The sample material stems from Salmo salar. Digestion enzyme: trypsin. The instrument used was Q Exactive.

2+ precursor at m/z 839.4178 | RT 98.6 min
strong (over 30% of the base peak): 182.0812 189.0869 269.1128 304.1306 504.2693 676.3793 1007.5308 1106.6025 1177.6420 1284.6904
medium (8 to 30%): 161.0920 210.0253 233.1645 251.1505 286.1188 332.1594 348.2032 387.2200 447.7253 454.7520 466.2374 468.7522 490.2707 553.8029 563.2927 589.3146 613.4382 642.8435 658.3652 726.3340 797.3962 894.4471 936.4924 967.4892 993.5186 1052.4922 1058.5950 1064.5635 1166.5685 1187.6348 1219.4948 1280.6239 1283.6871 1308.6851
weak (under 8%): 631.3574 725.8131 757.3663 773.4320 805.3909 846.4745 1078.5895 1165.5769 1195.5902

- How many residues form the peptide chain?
  Its length is 15 residues.

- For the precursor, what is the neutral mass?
  It comes to 1676.821 Da, via (m/z − 1.00728) × 2.

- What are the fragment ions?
  161.0920: TS-CO internal
182.0812: y1
189.0869: TS internal
251.1505: HL internal
269.1128: y2
304.1306: AMT internal
332.1594: PYA internal
348.2032: b3
387.2200: b7++
466.2374: HLTN internal
468.7522: b8++
504.2693: b9++
553.8029: b10++
563.2927: PHLTN internal
589.3146: b11++
658.3652: b6-H2O
676.3793: b6
773.4320: b7
936.4924: b8
1007.5308: b9
1106.6025: b10
1177.6420: b11
1308.6851: b12

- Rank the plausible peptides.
    LPHLTNPYAVAMTSY (prob. 0.99)